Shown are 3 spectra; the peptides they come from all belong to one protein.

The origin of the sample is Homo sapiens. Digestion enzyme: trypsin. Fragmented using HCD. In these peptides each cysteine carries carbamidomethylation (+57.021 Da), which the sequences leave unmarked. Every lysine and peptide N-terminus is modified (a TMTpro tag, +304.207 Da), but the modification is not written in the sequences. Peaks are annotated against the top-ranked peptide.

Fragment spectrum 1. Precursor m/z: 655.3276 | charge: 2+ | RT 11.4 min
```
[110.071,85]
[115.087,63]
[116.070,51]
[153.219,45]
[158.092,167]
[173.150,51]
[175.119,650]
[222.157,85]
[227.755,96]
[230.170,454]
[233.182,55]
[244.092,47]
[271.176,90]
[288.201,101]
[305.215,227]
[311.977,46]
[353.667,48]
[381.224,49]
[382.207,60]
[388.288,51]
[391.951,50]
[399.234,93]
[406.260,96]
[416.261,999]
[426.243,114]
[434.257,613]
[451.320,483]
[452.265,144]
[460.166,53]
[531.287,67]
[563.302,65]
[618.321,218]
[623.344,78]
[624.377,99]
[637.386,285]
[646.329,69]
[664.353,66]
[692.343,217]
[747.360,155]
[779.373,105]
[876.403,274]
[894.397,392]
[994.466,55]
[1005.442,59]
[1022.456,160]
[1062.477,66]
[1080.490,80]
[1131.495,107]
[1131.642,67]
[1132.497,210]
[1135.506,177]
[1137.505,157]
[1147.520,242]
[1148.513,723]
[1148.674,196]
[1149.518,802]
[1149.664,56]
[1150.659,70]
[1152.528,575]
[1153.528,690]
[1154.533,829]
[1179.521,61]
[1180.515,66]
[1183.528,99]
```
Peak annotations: 175.12 y1 +R; 288.20 y2 +I; 416.26 y3 +Q; 531.29 y4 +D; 618.32 y5 +S; 747.36 y6 +E; 876.40 y7 +E; 434.26 b1 +E; 563.30 b2 +E; 692.34 b3 +E; 779.37 b4 +S; 894.40 b5 +D; 1022.46 b6 +Q; 158.09 y1-NH3; 271.18 y2-NH3; 399.23 y3-NH3; 1005.44 b6-NH3; 406.26 a1; 664.35 a3; 994.47 a6; 646.33 prec-H2O(2+); 460.17 internal ESDQ; 305.22 cleaved tag
Match: EEESDQIR 90%

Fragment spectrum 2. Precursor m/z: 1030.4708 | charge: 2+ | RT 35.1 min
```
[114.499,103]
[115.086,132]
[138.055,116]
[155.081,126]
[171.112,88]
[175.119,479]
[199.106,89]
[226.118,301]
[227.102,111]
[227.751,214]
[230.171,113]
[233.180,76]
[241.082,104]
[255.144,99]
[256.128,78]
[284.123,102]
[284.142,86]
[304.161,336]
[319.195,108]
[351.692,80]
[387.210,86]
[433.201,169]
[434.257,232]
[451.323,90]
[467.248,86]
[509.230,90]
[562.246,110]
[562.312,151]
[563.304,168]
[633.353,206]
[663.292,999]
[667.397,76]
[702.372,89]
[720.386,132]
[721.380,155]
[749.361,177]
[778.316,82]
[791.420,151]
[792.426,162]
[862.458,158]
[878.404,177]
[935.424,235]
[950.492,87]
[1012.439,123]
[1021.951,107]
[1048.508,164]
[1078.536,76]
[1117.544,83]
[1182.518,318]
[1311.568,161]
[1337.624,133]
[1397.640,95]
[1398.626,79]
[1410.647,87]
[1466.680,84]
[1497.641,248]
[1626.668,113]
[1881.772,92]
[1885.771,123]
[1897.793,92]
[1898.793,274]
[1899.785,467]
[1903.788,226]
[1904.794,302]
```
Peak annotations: 175.12 y1 +R; 304.16 y2 +E; 433.20 y3 +E; 562.25 y4 +E; 663.29 y5 +T; 778.32 y6 +D; 1182.52 y10; 1311.57 y11 +E; 1497.64 y13 +GE; 1626.67 y14 +E; 434.26 b1 +E; 563.30 b2 +E; 749.36 b4 +GE; 878.40 b5 +E; 935.42 b6 +G; 1048.51 b7 +I; 1397.64 b10 +SFD; 1117.54 b8-H2O; 1021.95 prec-NH3(2+); 171.11 internal GI
Match: EEGEEGISFDTEEER 99%

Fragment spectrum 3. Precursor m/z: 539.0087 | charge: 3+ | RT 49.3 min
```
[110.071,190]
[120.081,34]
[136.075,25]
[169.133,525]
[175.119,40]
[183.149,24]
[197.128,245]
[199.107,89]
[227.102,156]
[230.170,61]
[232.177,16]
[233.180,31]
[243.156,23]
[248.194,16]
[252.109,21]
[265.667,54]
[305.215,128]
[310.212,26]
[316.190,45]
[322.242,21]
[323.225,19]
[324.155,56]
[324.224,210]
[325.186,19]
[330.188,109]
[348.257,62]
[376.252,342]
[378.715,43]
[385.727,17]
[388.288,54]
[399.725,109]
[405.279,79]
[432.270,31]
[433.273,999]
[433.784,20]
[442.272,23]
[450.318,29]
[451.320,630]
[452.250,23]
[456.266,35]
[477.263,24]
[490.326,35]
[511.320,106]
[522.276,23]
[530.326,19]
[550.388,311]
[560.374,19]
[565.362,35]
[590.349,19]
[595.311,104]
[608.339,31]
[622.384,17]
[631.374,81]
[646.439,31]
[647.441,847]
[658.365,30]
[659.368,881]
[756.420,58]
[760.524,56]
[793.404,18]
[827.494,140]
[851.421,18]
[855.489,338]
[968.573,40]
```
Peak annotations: 451.32 y1 +K; 550.39 y2 +V; 647.44 y3 +P; 324.22 y3(2+); 760.52 y4 +I; 433.27 b1 +Q; 530.33 b2 +P; 659.37 b3 +E; 756.42 b4 +P; 855.49 b5 +V; 968.57 b6 +I; 405.28 a1; 631.37 a3; 827.49 a5; 169.13 internal PV-CO; 197.13 internal PV; 199.11 internal PE-CO; 227.10 internal PE; 310.21 internal PVI; 324.16 internal PEP; 305.22 cleaved tag
Match: QPEPVIPVK 99%

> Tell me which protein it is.
Pre-mRNA-splicing factor ATP-dependent RNA helicase PRP16 (DHX38, Q92620).

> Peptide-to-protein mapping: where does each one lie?
EEGEEGISFDTEEER (298-312), QPEPVIPVK (426-434), EEESDQIR (991-998).

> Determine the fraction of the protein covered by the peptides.
A total of 32 of 1227 residues (3%).